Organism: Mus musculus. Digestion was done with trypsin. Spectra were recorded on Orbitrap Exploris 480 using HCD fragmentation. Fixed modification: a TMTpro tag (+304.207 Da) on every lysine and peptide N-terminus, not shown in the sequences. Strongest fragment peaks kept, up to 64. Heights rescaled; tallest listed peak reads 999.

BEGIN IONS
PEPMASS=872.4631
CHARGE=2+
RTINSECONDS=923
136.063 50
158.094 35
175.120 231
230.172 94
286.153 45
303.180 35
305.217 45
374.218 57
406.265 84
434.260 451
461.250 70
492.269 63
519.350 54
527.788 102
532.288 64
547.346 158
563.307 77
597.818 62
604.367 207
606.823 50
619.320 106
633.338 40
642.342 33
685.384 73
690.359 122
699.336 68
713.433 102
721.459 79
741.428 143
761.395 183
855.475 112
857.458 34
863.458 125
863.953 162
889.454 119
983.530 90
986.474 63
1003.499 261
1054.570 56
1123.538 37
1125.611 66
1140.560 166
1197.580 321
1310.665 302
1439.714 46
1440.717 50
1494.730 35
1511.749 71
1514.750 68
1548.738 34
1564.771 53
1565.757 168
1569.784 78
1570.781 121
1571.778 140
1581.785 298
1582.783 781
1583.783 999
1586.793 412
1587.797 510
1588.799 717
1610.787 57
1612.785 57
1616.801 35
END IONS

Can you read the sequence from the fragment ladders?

For the precursor at m/z 872.4631 in charge state 2+, the neutral mass is 1742.912 Da.

In the y series, reading runs from the C-terminus and begins at water plus a proton (19.018):
y1 175.120: +156.102 = R
y2 303.180: +128.060 = Q
y3 374.218: +71.038 = A
y4 461.250: +87.032 = S
y5 532.288: +71.038 = A
y6 619.320: +87.032 = S
y7 690.359: +71.039 = A
y8 761.395: +71.036 = A
y9 889.454: +128.059 = Q
y10 1003.499: +114.045 = N
y11 1140.560: +137.061 = H
y12 1197.580: +57.020 = G
y13 1310.665: +113.085 = L/I
Taking the last y ion from MH+ leaves 433.25 = E with the terminal +304.21

b ladder, starting at 1.007 for a proton, read from the N-terminus:
b1 434.260: +433.253 = E with the terminal +304.21
b2 547.346: +113.086 = L/I
b3 604.367: +57.021 = G
b4 741.428: +137.061 = H
b5 855.475: +114.047 = N
b6 983.530: +128.055 = Q
b7 1054.570: +71.040 = A
b8 1125.611: +71.041 = A

Assigned peptide ELGHNQAASASAQR, theoretical mass 1742.898 Da. Caveat: nothing in these steps tells L from I.

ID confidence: very strong, 99%
Labelled peaks: y1-17 at 158.094, y1 at 175.120, y2-17 at 286.153, y2 at 303.180, whole tag at 305.217, y3 at 374.218, a1 at 406.265, b1 at 434.260, y4 at 461.250, a2 at 519.350, b7(2+) at 527.788, y5 at 532.288, b2 at 547.346, b8(2+) at 563.307, b9-18(2+) at 597.818, b3 at 604.367, b9(2+) at 606.823, y6 at 619.320, b10-18(2+) at 633.338, b10(2+) at 642.342, y7 at 690.359, a4 at 713.433, b4 at 741.428, y8 at 761.395, b5 at 855.475, precursor-18(2+) at 863.458, precursor-17(2+) at 863.953, y9 at 889.454, b6 at 983.530, y10-17 at 986.474, y10 at 1003.499, b7 at 1054.570, y11-17 at 1123.538, b8 at 1125.611, y11 at 1140.560, y12 at 1197.580, y13 at 1310.665